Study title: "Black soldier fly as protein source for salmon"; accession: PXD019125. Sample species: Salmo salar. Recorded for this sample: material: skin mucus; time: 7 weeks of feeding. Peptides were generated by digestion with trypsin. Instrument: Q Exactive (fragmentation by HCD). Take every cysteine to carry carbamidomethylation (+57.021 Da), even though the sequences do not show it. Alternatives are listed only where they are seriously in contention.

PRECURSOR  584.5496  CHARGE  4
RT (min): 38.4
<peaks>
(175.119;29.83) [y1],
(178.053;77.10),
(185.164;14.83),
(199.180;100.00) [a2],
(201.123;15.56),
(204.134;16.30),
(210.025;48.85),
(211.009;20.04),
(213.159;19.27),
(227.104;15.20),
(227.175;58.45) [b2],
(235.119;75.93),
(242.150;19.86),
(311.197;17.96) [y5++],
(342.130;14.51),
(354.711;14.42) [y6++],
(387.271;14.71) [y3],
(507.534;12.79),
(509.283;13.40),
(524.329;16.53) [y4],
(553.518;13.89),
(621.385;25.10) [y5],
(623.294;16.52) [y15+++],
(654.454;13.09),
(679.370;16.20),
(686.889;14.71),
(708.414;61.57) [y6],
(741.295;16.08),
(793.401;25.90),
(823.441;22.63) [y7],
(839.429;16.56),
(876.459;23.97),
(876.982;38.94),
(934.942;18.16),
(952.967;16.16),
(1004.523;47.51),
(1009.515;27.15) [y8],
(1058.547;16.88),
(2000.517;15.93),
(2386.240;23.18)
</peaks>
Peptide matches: {"LLLQPMKEEDEWDSPHIVR": 0.99}
Modified residues: none; Chemical formula: C104H163N27O32S; Calculated monoisotopic mass: 2334.1678 Da; Bond coverage: 9 of 18; Precursor neutral mass: 2334.169 Da; Order not fixed by the main ion series: L3-Q4, P5-E11, I17-V18